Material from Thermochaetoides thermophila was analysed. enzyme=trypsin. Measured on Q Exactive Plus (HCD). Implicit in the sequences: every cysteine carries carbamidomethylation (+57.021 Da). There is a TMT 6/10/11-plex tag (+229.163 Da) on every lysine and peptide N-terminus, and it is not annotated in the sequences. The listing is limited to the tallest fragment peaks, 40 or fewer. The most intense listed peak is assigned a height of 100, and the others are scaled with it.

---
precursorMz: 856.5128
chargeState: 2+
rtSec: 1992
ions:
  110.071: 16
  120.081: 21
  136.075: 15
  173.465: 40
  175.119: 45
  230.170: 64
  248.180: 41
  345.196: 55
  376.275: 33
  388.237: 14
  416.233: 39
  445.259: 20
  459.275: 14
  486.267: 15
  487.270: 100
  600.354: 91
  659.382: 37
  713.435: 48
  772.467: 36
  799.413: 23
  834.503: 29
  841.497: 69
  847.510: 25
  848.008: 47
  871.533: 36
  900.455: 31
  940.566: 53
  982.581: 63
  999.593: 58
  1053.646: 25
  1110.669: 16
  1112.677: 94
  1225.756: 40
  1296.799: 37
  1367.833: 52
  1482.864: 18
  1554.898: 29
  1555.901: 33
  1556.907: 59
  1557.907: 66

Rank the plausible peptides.
DAAILQVLGVNTIR (99%)

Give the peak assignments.
175.119,y1
230.170,intact tag
345.196,b1
388.237,a2
416.233,b2
459.275,a3
486.267,y4-NH3
487.270,b3
600.354,b4
659.382,y6
713.435,b5
772.467,y7
841.497,b6
847.510,p-H2O^2+
848.008,p-NH3^2+
871.533,y8
940.566,b7
999.593,y9
1053.646,b8
1110.669,b9
1112.677,y10
1225.756,y11
1296.799,y12
1367.833,y13

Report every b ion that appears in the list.
b1, b2, b3, b4, b5, b6, b7, b8 and b9.

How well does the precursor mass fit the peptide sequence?
The computed m/z is 856.5170; the error is therefore -4.9 ppm.

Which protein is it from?
1,3-beta-glucanosyltransferase (CTHT_0015980, G0S249, Chaetomium thermophilum), residues 70 to 83.